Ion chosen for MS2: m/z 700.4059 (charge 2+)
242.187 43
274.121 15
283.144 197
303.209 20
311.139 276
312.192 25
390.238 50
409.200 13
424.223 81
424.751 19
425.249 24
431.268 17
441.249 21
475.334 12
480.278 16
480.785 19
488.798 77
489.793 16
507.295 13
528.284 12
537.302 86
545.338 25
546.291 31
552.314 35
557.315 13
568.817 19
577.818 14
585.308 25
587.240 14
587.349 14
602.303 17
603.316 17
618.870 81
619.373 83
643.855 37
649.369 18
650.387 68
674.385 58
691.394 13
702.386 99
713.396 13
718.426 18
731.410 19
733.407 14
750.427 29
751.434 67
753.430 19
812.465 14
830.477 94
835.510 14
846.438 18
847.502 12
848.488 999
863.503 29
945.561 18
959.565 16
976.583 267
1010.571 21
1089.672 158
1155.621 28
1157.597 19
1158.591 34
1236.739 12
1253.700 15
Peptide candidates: {"YFIKPTIFSGVK": 0.99}
Error: +4.4 ppm
Peptide ends: one end was not made by the enzyme
Order not shown by the fragments: S9-G10
Fragment matches:
242.187 43 internal IK
274.121 15 n/a
283.144 197 a_2
303.209 20 n/a
311.139 276 b_2
312.192 25 internal PTI
390.238 50 y_4
409.200 13 n/a
424.223 81 b_3
424.751 19 y_8²⁺
425.249 24 n/a
431.268 17 n/a
441.249 21 n/a
475.334 12 n/a
480.278 16 y_9-NH3²⁺
480.785 19 n/a
488.798 77 y_9²⁺
489.793 16 n/a
507.295 13 n/a
528.284 12 n/a
537.302 86 y_5
545.338 25 y_10²⁺
546.291 31 internal PTIFS
552.314 35 b_4
557.315 13 n/a
568.817 19 b_10-H2O²⁺
577.818 14 b_10²⁺
585.308 25 n/a
587.240 14 n/a
587.349 14 n/a
602.303 17 n/a
603.316 17 internal PTIFSG
618.870 81 y_11²⁺
619.373 83 y_11²⁺ iso1
643.855 37 n/a
649.369 18 b_5
650.387 68 y_6
674.385 58 n/a
691.394 13 prec-H2O²⁺
702.386 99 n/a
713.396 13 n/a
718.426 18 n/a
731.410 19 n/a
733.407 14 n/a
750.427 29 b_6
751.434 67 y_7
753.430 19 n/a
812.465 14 n/a
830.477 94 y_8-H2O
835.510 14 a_7
846.438 18 n/a
847.502 12 n/a
848.488 999 y_8
863.503 29 b_7
945.561 18 n/a
959.565 16 y_9-NH3
976.583 267 y_9
1010.571 21 b_8
1089.672 158 y_10
1155.621 28 n/a
1157.597 19 n/a
1158.591 34 n/a
1236.739 12 y_11
1253.700 15 b_11

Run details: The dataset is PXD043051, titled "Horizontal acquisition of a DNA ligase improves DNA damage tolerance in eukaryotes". The sample was obtained from Adineta vaga. Digestion protease: trypsin. The mass spectrometer used for acquisition was timsTOF Pro.